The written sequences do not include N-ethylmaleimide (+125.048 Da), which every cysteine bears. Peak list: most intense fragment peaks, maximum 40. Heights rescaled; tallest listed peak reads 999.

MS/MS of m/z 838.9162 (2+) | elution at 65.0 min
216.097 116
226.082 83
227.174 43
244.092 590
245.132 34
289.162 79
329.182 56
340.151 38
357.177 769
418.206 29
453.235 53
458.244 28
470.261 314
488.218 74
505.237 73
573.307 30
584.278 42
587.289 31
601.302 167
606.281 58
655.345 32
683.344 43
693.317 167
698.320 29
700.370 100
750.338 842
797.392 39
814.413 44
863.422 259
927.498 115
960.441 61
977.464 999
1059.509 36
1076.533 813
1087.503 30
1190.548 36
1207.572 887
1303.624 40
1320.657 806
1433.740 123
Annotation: y(3) +GGR 289.16 | y(4) +E 418.21 | y(5) +S 505.24 | y(6) +T 606.28 | y(7) +S 693.32 | y(8) +G 750.34 | y(9) +I 863.42 | y(10) +N 977.46 | y(11) +V 1076.53 | y(12) +M 1207.57 | y(13) +L 1320.66 | y(14) +I 1433.74 | b(2) +NE 244.09 | b(3) +I 357.18 | b(4) +L 470.26 | b(5) +M 601.30 | b(6) +V 700.37 | b(7) +N 814.41 | b(8) +I 927.50 | y(10)-NH3 960.44 | y(11)-NH3 1059.51 | y(12)-NH3 1190.55 | y(13)-NH3 1303.62 | b(2)-H2O 226.08 | b(3)-NH3 340.15 | b(4)-NH3 453.24 | b(5)-NH3 584.28 | b(6)-NH3 683.34 | b(7)-NH3 797.39 | a(2) 216.10 | a(3) 329.18 | a(5) 573.31 | internal IL 227.17 | internal LM 245.13 | internal LMVN 458.24
Peptide: NEILMVNIGSTSEGGR [very strong]
Molecular formula: C68H117N21O26S | Monoisotopic mass: 1675.8199 Da | Precursor mass error: -1.2 ppm | Share of listed intensity explained: 98% | Bond coverage: 12 of 15 | Residues whose order the peaks leave open: N1-E2, G14-R16

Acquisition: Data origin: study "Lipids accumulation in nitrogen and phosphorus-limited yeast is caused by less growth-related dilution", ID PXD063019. The study's record names Yarrowia lipolytica and Rhodotorula toruloides. The sample: strain: IFO0880; material: cells; method: label-free data-dependent acquisition, Orbitrap Fusion Lumos. Enzymatic digestion was performed using trypsin. The experiment used HCD for fragmentation.